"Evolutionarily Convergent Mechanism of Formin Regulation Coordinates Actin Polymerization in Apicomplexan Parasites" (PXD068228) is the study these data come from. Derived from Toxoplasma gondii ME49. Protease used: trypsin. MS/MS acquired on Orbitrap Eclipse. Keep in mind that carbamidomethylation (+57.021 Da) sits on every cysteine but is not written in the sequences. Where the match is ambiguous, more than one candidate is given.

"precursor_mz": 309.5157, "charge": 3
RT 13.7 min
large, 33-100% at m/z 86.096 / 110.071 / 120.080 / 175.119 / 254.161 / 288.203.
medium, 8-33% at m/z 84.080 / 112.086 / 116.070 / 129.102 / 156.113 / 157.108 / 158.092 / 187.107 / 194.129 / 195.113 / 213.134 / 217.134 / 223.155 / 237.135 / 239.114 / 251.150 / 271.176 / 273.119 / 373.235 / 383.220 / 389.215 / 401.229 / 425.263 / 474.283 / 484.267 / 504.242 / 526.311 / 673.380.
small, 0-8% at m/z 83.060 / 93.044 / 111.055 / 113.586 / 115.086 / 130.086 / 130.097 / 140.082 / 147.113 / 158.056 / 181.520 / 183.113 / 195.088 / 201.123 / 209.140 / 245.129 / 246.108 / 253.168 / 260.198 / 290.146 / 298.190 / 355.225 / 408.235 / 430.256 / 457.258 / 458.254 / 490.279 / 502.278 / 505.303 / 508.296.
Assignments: y1 (175.119), y2 (288.203), y3 (425.263), y3^2 (213.134), y4 (526.311), y5 (673.380), b2 (254.161), b3 (401.229), b4 (502.278), y1-18 (157.108), y1-17 (158.092), y2-17 (271.176), y3-17 (408.235), y4-18 (508.296), b2-17 (237.135), b3-18 (383.220), b4-18 (484.267), a3 (373.235), a4 (474.283), int PF-28 (217.134), int HI-28 (223.155), int TH (239.114), int PF (245.129), int HI (251.150), immonium L/I (86.096), immonium H (110.071), immonium R-17 (112.086), immonium F (120.080)
Rank 1: RPFTHIR
P(correct): 99%
Modifications: none
Formula: C42H67N15O9
Precursor error: +0.7 ppm
Intensity explained: 73%
Cleavages seen: 5 of 6
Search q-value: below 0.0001
Neutral mass: 925.525 Da
Stretches of unproven order: R1-P2